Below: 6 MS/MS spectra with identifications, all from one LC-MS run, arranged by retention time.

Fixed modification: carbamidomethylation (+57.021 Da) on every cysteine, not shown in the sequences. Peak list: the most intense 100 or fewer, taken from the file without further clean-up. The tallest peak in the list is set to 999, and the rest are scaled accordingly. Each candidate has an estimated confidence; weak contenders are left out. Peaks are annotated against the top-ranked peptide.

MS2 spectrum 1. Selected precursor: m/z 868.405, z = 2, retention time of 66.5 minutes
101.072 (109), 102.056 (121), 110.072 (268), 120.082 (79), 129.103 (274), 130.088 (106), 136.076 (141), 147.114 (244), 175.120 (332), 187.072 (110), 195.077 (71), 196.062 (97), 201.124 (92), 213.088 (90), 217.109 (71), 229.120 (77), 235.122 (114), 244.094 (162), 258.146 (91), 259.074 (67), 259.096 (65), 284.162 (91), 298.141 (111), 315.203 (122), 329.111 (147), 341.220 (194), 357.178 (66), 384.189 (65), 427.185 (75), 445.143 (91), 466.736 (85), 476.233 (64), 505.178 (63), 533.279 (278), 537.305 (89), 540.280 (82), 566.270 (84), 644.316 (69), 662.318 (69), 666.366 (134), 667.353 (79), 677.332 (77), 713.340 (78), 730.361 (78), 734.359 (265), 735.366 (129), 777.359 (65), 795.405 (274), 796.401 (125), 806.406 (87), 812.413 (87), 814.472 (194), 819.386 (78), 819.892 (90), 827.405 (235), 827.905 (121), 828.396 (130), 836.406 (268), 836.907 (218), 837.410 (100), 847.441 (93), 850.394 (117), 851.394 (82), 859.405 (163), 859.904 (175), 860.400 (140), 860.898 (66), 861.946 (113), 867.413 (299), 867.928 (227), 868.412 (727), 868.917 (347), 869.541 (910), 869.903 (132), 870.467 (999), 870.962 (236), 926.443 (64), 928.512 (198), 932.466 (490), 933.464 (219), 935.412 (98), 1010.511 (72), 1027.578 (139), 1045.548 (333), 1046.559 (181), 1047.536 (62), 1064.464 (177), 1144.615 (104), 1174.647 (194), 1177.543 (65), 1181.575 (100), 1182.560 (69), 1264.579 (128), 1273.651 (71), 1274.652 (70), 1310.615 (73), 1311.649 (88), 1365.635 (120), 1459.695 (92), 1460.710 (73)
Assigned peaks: [(868.412, "parent 2+"), (932.466, "y(7)"), (868.917, "parent 2+ iso1"), (1045.548, "y(8)"), (175.120, "y(1)"), (795.405, "y(6)"), (110.072, "imm H"), (836.406, "parent-CH4SO 2+"), (933.464, "y(7) iso1"), (836.907, "parent-CH4SO 2+ iso1"), (1046.559, "y(8) iso1"), (859.904, "parent-H2O 2+ iso1"), (859.405, "parent-H2O 2+"), (136.076, "imm Y"), (860.400, "parent-H2O 2+ iso2"), (666.366, "y(5)"), (102.056, "a(1)"), (101.072, "imm Q"), (1144.615, "y(9)"), (837.410, "parent-CH4SO 2+ iso2"), (445.143, "b(4)-H2O"), (213.088, "b(2)-CH4SO"), (466.736, "y(7) 2+"), (730.361, "y(12) 2+"), (1273.651, "y(10)"), (1274.652, "y(10) iso1"), (259.074, "b(2)-H2O"), (860.898, "parent-H2O 2+ iso3")]
ID: EM[Oxidation]GEEVLHEYTQVR - very strong, 99%

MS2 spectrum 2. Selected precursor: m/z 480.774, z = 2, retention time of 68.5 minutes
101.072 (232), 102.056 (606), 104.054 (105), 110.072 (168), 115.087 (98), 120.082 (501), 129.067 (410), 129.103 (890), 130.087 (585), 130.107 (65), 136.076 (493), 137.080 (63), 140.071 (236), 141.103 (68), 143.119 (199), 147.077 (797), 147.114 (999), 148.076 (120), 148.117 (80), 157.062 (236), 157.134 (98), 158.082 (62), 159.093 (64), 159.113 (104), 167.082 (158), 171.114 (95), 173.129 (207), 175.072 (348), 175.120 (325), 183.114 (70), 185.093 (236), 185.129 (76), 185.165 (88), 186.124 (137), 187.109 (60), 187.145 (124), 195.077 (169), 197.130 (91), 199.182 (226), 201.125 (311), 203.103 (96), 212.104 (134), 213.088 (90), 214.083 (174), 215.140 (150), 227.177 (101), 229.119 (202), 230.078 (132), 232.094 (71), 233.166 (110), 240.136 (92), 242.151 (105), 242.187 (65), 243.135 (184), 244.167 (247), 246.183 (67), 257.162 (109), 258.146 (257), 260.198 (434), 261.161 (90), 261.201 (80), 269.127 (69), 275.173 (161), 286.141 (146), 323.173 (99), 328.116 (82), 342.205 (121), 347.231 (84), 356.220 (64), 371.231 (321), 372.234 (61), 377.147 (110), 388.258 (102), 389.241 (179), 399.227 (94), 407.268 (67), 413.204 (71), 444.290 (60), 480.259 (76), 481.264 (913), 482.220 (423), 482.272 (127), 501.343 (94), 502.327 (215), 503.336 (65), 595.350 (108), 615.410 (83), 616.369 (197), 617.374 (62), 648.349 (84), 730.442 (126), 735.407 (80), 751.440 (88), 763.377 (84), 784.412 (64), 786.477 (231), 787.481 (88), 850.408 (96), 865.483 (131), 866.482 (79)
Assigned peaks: [(147.114, "y(1)"), (129.103, "y(1)-H2O"), (147.077, "a(2)"), (130.087, "y(1)-NH3"), (175.072, "b(2)"), (371.231, "y(3)-NH3"), (258.146, "y(2)-NH3"), (157.062, "b(2)-H2O"), (101.072, "imm Q"), (786.477, "y(7)"), (616.369, "y(5)"), (214.083, "b(3)-H2O"), (275.173, "y(2)"), (286.141, "internal GLD"), (342.205, "internal LDL"), (257.162, "y(2)-H2O"), (388.258, "y(3)"), (399.227, "internal GLDL"), (501.343, "y(4)"), (787.481, "y(7) iso1"), (148.117, "y(1) iso1"), (232.094, "b(3)"), (130.107, "y(1)-H2O iso1"), (617.374, "y(5) iso1"), (372.234, "y(3)-NH3 iso1")]
ID: SSGLDLLQK - very strong, 99%

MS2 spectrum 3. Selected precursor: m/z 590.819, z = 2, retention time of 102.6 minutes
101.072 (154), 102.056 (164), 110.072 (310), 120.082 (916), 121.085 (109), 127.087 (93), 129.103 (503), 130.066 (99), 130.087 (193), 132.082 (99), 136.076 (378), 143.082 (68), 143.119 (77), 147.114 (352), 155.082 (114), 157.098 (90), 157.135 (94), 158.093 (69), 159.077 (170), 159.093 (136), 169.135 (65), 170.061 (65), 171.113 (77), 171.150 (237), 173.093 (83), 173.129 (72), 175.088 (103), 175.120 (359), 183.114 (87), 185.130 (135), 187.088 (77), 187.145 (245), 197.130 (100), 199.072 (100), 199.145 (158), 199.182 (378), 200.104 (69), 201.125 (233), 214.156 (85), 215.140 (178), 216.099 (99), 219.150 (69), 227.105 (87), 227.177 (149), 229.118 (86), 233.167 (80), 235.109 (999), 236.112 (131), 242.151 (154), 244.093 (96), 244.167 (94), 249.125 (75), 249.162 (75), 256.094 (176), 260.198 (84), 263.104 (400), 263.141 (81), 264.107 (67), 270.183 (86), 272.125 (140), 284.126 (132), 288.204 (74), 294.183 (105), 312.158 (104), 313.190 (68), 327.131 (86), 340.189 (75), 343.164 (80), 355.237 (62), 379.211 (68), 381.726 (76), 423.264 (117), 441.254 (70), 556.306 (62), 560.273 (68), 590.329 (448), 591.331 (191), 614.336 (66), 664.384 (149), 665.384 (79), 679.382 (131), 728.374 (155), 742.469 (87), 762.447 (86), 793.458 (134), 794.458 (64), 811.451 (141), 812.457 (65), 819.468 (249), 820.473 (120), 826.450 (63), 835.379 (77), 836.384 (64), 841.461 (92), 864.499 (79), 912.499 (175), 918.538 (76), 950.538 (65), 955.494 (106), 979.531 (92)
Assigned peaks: [(235.109, "a(2)"), (120.082, "imm F"), (129.103, "y(1)-H2O"), (263.104, "b(2)"), (136.076, "imm Y"), (147.114, "y(1)"), (819.468, "y(7)"), (130.087, "y(1)-NH3"), (102.056, "imm E"), (284.126, "internal GPE"), (236.112, "a(2) iso1"), (820.473, "y(7) iso1"), (423.264, "y(3)"), (121.085, "imm F iso1"), (762.447, "y(6)"), (260.198, "y(2)"), (918.538, "y(8)"), (381.726, "y(6) 2+"), (340.189, "internal PEI"), (264.107, "b(2) iso1")]
ID: DFVGPEIYIK - very strong, 99%

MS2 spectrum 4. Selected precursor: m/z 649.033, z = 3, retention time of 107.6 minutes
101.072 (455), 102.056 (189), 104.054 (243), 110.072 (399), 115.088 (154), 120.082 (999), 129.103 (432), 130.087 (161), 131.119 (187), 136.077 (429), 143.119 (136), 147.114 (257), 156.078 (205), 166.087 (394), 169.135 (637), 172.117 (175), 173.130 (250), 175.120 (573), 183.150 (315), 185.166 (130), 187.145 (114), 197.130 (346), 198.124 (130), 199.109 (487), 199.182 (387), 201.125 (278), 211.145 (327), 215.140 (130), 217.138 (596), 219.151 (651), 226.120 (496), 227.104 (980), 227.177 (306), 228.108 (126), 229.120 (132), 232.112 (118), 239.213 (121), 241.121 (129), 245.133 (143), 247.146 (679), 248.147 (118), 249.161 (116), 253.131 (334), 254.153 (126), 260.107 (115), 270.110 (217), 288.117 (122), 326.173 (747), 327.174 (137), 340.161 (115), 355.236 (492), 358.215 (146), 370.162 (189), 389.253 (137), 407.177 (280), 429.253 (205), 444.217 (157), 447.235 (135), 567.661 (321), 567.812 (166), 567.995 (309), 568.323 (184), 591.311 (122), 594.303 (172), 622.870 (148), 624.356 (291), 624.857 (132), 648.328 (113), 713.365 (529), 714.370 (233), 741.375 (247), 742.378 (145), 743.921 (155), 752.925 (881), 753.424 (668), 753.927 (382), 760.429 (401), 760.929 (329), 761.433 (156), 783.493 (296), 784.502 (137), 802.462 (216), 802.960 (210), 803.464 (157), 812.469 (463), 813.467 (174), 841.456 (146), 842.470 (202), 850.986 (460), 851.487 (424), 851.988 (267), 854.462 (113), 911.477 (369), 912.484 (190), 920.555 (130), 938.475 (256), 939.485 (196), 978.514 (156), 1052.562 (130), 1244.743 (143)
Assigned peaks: [(752.925, "y(14) 2+"), (753.424, "y(14) 2+ iso1"), (217.138, "a(2)"), (175.120, "y(1)"), (850.986, "y(16) 2+"), (851.487, "y(16) 2+ iso1"), (110.072, "imm H"), (753.927, "y(14) 2+ iso2"), (567.661, "y(16) 3+"), (567.995, "y(16) 3+ iso1"), (624.356, "y(11) 2+"), (851.988, "y(16) 2+ iso2"), (104.054, "imm M"), (802.462, "y(15) 2+"), (802.960, "y(15) 2+ iso1"), (842.470, "y(16)-NH3 2+"), (567.812, "y(10) 2+"), (803.464, "y(15) 2+ iso2"), (743.921, "y(14)-H2O 2+"), (245.133, "b(2)"), (624.857, "y(11) 2+ iso1")]
ID: MLPVGSIIHNIGLRPGDR - strong, 90%

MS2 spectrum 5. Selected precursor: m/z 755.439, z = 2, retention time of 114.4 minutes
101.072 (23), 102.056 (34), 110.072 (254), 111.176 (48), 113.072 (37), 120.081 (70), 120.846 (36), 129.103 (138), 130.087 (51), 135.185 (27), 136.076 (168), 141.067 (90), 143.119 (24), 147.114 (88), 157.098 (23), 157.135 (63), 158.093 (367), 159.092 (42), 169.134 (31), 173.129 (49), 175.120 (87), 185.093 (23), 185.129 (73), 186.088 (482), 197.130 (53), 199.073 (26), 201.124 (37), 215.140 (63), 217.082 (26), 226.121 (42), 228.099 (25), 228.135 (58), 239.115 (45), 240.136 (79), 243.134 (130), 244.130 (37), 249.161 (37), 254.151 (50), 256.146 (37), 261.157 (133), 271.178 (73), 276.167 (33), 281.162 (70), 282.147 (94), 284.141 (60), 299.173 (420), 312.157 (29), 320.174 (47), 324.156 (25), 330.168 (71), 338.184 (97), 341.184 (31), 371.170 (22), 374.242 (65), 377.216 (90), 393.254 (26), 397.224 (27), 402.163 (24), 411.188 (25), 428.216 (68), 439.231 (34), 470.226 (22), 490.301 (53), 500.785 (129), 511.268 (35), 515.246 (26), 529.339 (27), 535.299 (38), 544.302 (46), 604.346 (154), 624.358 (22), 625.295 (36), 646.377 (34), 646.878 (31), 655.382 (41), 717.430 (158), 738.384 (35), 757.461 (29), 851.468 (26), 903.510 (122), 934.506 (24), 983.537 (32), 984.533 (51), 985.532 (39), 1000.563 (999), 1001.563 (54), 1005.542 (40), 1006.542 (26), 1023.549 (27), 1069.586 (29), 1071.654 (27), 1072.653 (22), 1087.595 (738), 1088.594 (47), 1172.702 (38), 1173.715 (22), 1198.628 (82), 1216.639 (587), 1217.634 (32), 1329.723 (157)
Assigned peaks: [(110.072, "imm H"), (129.103, "y(1)-H2O"), (261.157, "y(2)"), (338.184, "b(3)"), (147.114, "y(1)"), (374.242, "y(3)"), (130.087, "y(1)-NH3"), (173.129, "a(2)"), (320.174, "b(3)-H2O"), (655.382, "y(12) 2+"), (1005.542, "b(10)-H2O"), (1172.702, "y(11)"), (201.124, "b(2)"), (244.130, "y(2)-NH3"), (625.295, "b(6)"), (738.384, "b(7)"), (439.231, "b(4)"), (646.377, "y(12)-H2O 2+"), (646.878, "y(12)-H2O 2+ iso1"), (1071.654, "y(10)"), (1023.549, "b(10)"), (851.468, "b(8)"), (1006.542, "b(10)-H2O iso1"), (934.506, "b(9)-H2O"), (1173.715, "y(11) iso1"), (1072.653, "y(10) iso1")]
ID: SLHTADILTAIINK - very strong, 99%

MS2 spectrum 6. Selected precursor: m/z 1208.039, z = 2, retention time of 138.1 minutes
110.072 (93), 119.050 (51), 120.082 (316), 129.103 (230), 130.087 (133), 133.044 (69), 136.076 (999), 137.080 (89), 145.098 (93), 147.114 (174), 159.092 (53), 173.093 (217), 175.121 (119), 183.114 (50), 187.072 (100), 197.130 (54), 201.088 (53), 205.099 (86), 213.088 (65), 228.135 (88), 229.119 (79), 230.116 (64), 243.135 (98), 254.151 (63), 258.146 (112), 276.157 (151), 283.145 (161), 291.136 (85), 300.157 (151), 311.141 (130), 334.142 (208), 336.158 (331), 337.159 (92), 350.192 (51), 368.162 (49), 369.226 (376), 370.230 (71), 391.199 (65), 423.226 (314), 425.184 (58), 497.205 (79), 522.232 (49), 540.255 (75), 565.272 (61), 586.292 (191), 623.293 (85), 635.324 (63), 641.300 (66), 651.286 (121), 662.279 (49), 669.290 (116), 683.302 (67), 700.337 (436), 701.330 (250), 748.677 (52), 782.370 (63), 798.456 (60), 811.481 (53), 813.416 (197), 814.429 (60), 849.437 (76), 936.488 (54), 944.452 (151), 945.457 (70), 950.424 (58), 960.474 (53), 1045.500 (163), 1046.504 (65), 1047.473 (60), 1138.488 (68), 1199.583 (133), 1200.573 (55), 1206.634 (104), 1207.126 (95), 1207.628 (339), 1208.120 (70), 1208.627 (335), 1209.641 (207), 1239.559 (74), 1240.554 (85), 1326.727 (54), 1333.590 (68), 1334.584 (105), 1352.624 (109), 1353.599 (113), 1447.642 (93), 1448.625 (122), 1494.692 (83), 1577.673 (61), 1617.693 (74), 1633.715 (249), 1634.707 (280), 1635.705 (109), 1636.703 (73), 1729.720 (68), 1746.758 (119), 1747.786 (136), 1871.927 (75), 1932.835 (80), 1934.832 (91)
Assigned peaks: [(136.076, "imm Y"), (700.337, "y(5)"), (336.158, "b(3)"), (120.082, "imm F"), (423.226, "y(3)"), (1634.707, "y(13) iso1"), (1633.715, "y(13)"), (129.103, "y(1)-H2O"), (173.093, "b(2)"), (334.142, "internal FGE"), (813.416, "y(6)"), (586.292, "y(4)"), (147.114, "y(1)"), (1045.500, "y(8)"), (283.145, "internal YF-CO"), (300.157, "internal GEL"), (276.157, "y(2)"), (944.452, "y(7)"), (130.087, "y(1)-NH3"), (311.141, "internal YF"), (651.286, "b(6)-H2O"), (1746.758, "y(14)"), (669.290, "b(6)"), (258.146, "y(2)-H2O"), (1635.705, "y(13) iso2"), (1334.584, "y(10) iso1"), (187.072, "internal GE"), (243.135, "internal EL"), (1447.642, "y(11)"), (145.098, "a(2)"), (337.159, "b(3) iso1"), (137.080, "imm Y iso1"), (228.135, "internal IN"), (205.099, "internal FG"), (1932.835, "y(16)"), (497.205, "internal YFGE"), (540.255, "b(5)"), (1636.703, "y(13) iso3"), (945.457, "y(7) iso1"), (133.044, "imm C(cam)"), (1333.590, "y(10)"), (683.302, "y(5)-NH3"), (641.300, "a(6)"), (1046.504, "y(8) iso1"), (391.199, "internal INY"), (230.116, "internal QT"), (782.370, "b(7)"), (950.424, "b(9)-H2O"), (425.184, "internal NYF"), (522.232, "b(5)-H2O"), (368.162, "internal YFG")]
ID: TAYFGELGENCQTMINYFEK - very strong, 99%

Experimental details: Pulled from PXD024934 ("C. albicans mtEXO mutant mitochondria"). The biological source of the sample is Candida albicans. Sample conditions: material: isolated mitochondria; extract: FASP trypsin digest. Digestion was done with trypsin. Instrument: LTQ Orbitrap Elite; fragmentation: HCD.